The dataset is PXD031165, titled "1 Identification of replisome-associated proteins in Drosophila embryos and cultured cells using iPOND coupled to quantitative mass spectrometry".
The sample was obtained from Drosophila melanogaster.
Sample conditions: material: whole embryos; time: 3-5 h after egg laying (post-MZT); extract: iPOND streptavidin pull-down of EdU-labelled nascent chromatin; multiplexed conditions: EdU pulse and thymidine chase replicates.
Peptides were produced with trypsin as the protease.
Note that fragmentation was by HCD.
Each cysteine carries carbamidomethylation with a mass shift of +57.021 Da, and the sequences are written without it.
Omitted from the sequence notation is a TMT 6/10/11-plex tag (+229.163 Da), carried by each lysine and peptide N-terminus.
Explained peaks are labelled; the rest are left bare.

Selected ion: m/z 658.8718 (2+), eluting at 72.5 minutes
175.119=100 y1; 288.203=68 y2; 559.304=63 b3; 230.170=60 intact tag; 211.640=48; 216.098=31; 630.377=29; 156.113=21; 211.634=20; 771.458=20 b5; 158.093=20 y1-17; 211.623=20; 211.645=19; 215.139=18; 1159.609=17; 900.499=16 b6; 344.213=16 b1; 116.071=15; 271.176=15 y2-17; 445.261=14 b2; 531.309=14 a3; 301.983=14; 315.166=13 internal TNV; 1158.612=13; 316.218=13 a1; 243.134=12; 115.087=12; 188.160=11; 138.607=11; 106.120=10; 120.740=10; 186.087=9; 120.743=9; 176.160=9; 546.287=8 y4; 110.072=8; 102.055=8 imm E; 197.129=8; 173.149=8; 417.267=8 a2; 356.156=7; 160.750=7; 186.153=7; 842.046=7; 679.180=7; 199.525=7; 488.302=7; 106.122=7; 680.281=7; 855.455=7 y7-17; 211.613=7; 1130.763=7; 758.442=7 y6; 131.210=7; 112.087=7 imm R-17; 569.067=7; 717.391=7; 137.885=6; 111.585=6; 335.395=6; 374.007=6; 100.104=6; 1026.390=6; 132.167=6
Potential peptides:
1) NTNVLEEIR (confidence 99%)
Error: -0.6 ppm
Cleavages seen: 7 of 8
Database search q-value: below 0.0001
Taxon: Drosophila melanogaster
Neutral mass: 1315.729 Da
Order not shown by the fragments: V4-L5